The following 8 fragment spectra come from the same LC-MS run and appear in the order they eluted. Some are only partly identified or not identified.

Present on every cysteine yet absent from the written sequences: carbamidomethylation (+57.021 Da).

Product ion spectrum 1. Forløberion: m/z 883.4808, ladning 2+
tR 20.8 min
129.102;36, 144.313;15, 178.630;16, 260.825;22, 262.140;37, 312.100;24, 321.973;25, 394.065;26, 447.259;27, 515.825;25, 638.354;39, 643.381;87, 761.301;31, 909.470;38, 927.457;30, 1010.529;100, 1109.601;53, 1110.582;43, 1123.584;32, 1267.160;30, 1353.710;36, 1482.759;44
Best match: IGIEGSVVTHEPVGKDK isolated at M+1
How sure: high
Other possibilities: none close
Peaks accounted for:
1010.529: y9
643.381: y6
1109.601: y10
638.354: b7-H2O
262.140: y2
129.102: y1-H2O
447.259: y4

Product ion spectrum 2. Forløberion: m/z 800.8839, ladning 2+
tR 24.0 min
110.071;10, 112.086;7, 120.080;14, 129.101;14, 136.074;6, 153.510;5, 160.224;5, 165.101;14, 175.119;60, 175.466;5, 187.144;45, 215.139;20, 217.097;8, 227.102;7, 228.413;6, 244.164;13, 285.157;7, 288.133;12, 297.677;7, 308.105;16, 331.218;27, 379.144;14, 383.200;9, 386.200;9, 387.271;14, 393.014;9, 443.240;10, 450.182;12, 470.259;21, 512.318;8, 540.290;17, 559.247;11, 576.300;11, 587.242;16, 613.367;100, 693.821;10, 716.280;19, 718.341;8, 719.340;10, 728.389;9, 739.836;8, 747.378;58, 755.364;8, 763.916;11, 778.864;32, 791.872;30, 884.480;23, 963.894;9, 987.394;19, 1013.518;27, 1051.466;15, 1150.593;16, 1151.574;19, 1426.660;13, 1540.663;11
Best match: FCAAHEGVDPEVIR isolated at M+1
How sure: very high
Other possibilities: none close
Peaks accounted for:
613.367: y5
175.119: y1
791.872: precursor-NH3^2
1013.518: y9
884.480: y8
716.280: b6
987.394: b9
308.105: b2
1150.593: y10
587.242: b5
387.271: y3
120.080: imm(F)
379.144: b3
450.182: b4
559.247: a5
110.071: imm(H)
728.389: y6
718.341: y13-NH3^2
112.086: imm(R-NH3)
227.102: PE internal

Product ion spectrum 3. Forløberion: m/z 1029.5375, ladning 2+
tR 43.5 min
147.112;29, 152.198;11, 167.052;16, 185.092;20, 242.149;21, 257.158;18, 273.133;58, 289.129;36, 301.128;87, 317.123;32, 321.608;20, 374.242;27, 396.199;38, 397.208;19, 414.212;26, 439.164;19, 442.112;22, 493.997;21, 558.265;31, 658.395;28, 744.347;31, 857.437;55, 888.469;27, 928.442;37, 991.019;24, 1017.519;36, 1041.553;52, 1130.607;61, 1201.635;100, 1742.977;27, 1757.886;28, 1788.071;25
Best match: HYIQW[Oxidation]IAIETEQGVQVK
How sure: low
Other possibilities: none close
Peaks accounted for:
1201.635: y11
301.128: b2
1130.607: y10
273.133: a2
857.437: b6
1041.553: b8
396.199: b3-H2O
1017.519: y9
744.347: b5
147.112: y1
658.395: y6
374.242: y3
888.469: y8
414.212: b3
242.149: IQ internal

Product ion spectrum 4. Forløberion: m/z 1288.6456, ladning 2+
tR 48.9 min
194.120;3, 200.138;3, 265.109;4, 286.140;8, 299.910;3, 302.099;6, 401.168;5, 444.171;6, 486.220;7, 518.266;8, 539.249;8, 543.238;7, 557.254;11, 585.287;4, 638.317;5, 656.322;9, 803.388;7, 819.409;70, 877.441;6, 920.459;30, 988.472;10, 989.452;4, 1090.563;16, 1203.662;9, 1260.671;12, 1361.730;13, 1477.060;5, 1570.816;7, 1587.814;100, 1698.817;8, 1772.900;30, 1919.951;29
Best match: LAADN[Deamidated]AVFGQPETGLGITPGFGGTQR isolated at M+1
How sure: high
Other possibilities: none close
Peaks accounted for:
1587.814: y16
819.409: y8
920.459: y9
1772.900: y18
1919.951: y19
1090.563: y11
1361.730: y14
1260.671: y13
557.254: b6
988.472: b10
656.322: b7
1203.662: y12
1698.817: y17-NH3
539.249: b6-H2O
286.140: N[Deamidated]AV internal
518.266: y5
486.220: b5
1570.816: y16-NH3
803.388: b8
302.099: ADN[Deamidated] internal
401.168: DN[Deamidated]AV internal
638.317: b7-H2O

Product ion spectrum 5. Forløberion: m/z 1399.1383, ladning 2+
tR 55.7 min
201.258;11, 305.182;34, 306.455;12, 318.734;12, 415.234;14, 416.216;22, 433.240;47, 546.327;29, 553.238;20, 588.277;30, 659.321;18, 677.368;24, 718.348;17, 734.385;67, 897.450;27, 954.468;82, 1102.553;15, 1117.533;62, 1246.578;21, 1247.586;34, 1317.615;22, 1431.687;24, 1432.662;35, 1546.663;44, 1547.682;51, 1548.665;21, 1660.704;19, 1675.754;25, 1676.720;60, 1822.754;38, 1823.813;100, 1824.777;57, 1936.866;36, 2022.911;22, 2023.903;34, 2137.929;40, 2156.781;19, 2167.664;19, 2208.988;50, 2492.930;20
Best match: GQGPTFANSLFEDN[Deamidated]AEYGYGMLQGTK isolated at M+1
How sure: high
Other possibilities: none close
Peaks accounted for:
1823.813: y16
954.468: y9
734.385: y7
1117.533: y10
1676.720: y15
1824.777: b17-H2O
1547.682: y14
2208.988: y20
433.240: y4
2137.929: y19
1936.866: y17
1432.662: y13
2023.903: y18
1247.586: y11 M+1
305.182: y3
588.277: b6
546.327: y5
897.450: y8
677.368: y6
416.216: y4-NH3
1317.615: y12
1246.578: y11
659.321: b7
1102.553: b11-H2O
415.234: y4-H2O

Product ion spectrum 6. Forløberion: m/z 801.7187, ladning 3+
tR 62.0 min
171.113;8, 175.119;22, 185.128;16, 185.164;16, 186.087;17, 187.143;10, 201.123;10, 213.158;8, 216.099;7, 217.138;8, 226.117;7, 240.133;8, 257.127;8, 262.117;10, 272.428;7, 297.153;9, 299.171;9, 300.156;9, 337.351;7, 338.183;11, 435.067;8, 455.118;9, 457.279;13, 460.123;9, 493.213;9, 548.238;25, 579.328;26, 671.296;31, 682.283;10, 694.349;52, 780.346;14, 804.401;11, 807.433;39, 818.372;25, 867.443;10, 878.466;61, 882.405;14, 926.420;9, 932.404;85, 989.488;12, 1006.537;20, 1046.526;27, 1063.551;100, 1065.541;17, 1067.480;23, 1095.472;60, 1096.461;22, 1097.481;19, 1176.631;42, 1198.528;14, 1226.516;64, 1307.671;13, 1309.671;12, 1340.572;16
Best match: RMNGPDFNYMLGQAIDQIYR isolated at M+1
How sure: very high
Other possibilities: none close
Peaks accounted for:
1063.551: y9
932.404: b8
1226.516: b10
878.466: y7
1095.472: b9
694.349: y5
1176.631: y10
807.433: y6
671.296: b6
1046.526: y9-NH3
579.328: y4
548.238: b9^2
818.372: b7
1067.480: a9
175.119: y1
1006.537: y8
186.087: GQ internal
185.128: AI internal
1307.671: y11
989.488: y8-NH3
338.183: y2
262.117: FN internal
299.171: LGQ internal
300.156: AID internal
257.127: GQA internal
171.113: LG internal

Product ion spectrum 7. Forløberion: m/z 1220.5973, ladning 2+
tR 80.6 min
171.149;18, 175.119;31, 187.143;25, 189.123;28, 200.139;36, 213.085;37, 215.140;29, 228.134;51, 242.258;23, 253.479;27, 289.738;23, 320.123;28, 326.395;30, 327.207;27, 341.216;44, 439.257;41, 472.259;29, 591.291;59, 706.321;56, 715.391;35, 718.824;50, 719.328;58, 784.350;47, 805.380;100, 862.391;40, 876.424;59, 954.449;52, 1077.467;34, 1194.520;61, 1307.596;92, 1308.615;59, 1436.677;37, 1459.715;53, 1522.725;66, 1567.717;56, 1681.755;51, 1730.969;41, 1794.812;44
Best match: AGNKGYDVACSAIEMINLIETIG isolated at M+1
How sure: very high
Other possibilities: none close
Peaks accounted for:
805.380: b8
1307.596: b13
1194.520: b12
876.424: b9
591.291: b6
719.328: b14^2 M+1
1567.717: b15
706.321: b7
954.449: b18^2
228.134: IN internal
718.824: b14^2
784.350: b15^2
1794.812: b17
341.216: INL internal
200.139: IN-CO internal
215.140: TI internal
472.259: MINL internal
189.123: y2
187.143: TI-CO internal

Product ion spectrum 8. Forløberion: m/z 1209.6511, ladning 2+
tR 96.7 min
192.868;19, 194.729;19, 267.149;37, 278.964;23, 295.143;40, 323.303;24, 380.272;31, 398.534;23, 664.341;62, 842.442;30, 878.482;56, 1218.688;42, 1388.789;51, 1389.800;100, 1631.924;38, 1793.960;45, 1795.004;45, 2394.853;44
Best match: FFESLYELGINILTISTSEIK isolated at M+1
How sure: high
Other possibilities: none close
Peaks accounted for:
1389.800: y13 M+1
664.341: y6
878.482: y8
1388.789: y13
1793.960: y16
1218.688: y11
295.143: b2
267.149: a2

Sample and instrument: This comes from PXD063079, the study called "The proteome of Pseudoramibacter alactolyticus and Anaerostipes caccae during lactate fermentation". Species in the dataset: Anaerostipes caccae and Pseudoramibacter alactolyticus. Sample conditions: material: cells; time: mid-exponential phase. Digestion of the proteins employed trypsin. MS2 spectra: HCD, acquired on Q Exactive.